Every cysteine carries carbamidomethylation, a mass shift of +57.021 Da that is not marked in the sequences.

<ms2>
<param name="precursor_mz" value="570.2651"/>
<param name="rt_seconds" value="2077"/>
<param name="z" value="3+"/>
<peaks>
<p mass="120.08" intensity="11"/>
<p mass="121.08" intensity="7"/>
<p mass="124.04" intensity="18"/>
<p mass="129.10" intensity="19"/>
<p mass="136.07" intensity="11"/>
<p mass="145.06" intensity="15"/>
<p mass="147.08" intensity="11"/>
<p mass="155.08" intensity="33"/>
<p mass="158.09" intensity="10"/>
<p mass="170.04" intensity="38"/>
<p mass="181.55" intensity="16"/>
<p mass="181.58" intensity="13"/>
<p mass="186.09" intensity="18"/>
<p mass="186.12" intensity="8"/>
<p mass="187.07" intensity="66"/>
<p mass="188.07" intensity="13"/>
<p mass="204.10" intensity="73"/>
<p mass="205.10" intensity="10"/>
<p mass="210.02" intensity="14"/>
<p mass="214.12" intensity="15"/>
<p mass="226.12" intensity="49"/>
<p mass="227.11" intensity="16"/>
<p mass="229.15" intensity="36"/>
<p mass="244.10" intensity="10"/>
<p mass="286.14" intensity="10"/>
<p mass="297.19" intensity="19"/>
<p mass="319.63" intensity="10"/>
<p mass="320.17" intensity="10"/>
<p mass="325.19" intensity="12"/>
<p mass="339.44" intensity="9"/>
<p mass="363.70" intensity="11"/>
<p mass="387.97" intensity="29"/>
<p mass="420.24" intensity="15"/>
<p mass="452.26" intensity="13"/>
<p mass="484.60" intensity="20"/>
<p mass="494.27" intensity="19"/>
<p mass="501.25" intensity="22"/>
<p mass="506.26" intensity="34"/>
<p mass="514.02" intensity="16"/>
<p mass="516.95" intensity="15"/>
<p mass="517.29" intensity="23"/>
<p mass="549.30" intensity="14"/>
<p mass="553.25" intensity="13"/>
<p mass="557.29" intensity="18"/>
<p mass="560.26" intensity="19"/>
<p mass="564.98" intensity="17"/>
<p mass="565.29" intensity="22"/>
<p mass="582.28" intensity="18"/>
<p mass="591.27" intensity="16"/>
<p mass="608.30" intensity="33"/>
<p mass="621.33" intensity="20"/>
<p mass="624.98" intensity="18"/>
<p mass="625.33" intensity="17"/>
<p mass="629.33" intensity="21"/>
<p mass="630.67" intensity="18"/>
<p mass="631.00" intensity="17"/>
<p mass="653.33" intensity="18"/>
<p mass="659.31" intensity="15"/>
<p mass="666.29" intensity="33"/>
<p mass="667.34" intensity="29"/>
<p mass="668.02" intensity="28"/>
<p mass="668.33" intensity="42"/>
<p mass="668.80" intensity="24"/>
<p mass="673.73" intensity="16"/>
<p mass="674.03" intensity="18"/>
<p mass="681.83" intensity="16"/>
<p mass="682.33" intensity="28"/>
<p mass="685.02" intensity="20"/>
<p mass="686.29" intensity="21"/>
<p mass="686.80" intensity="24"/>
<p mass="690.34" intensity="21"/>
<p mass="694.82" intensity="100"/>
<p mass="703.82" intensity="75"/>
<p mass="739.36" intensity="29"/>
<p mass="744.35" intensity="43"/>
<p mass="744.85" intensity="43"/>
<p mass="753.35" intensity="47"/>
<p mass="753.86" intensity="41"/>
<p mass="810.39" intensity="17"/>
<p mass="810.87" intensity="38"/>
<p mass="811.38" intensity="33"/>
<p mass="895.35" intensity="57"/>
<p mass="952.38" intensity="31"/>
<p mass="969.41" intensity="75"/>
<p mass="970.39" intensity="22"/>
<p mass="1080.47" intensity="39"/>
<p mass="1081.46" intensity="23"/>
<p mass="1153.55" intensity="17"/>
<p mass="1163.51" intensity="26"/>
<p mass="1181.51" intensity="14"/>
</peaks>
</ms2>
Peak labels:
mz,ion
694.82,b12-H2O(2+)
703.82,b12(2+)
204.10,y2
187.07,y2-NH3
895.35,b6
226.12,int. PGA
753.35,b13(2+)
744.85,b13-NH3(2+)
744.35,b13-H2O(2+)
1080.47,b8
506.26,b3
666.29,b4
952.38,b7
1163.51,b9-H2O
686.80,y13-NH3(2+)
629.33,y7
186.09,y2-H2O
591.27,b9(2+)
659.31,b11-H2O(2+)
1181.51,b9
325.19,int. PGAV
136.07,imm. Y
320.17,b2
286.14,y3-NH3
Top candidate: RYWCNDGKTPGAVNA [99%]
PTMs: only the fixed ones
Precursor error: -3.1 ppm
Backbone bonds with an ion: 9 of 14
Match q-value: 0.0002
Protein match: Lysozyme C (LYZ, P61626)
Position in protein: 80-94
Observed mass: 1707.773 Da

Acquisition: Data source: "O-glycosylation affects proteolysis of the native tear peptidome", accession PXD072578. Organism of origin: Homo sapiens. Sample conditions: material: tear fluid; extract: endogenous peptides (10 kDa filtrate). The analysis was done without digesting the sample with a protease. Acquisition details: instrument Orbitrap Eclipse, fragmentation HCD.